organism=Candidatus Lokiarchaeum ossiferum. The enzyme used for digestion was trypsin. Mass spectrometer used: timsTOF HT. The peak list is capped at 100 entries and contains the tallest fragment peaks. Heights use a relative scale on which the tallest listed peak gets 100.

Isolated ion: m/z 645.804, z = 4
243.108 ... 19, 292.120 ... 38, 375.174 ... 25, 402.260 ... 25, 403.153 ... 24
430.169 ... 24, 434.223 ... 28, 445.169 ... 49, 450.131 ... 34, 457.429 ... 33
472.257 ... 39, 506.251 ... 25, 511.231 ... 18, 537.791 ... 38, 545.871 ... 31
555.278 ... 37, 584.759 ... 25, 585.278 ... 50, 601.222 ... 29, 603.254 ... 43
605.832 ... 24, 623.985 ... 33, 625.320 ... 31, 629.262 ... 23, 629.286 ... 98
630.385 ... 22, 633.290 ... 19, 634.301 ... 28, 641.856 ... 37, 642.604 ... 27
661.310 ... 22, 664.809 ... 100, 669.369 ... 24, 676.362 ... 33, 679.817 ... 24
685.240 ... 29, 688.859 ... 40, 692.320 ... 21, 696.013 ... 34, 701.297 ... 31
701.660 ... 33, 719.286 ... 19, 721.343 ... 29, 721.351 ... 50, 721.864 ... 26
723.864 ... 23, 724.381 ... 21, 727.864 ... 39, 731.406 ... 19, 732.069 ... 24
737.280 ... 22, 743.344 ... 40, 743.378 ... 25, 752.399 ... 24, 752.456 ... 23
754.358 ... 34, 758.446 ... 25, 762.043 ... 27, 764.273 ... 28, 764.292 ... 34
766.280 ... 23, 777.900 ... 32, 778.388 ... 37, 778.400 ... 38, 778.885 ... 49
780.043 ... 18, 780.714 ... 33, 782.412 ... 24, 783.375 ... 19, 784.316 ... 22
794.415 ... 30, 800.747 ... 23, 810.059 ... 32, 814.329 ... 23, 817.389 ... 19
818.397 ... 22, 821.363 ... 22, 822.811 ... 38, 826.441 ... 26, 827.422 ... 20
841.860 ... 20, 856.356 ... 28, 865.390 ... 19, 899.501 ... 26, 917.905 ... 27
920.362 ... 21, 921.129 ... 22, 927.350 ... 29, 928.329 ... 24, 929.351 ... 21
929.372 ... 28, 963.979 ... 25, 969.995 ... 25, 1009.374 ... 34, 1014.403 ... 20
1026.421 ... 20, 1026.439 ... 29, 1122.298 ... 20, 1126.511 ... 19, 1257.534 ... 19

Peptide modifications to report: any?
Modifications to report: none.

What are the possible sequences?
NQDQDYYVILAMDGETFGHHVK
Posterior probability: 99%
Lower-ranked matches: none

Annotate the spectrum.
[(724.381, "y6"), (506.251, "y9²⁺"), (1126.511, "y10"), (629.286, "y11²⁺"), (664.809, "y12²⁺"), (721.351, "y13²⁺"), (777.900, "y14²⁺"), (827.422, "y15²⁺"), (780.043, "y20³⁺"), (585.278, "y20⁴⁺"), (243.108, "b2"), (601.222, "b5"), (764.292, "b6"), (927.350, "b7"), (1026.421, "b8"), (1009.374, "b8-NH3"), (778.400, "y14²⁺+i")]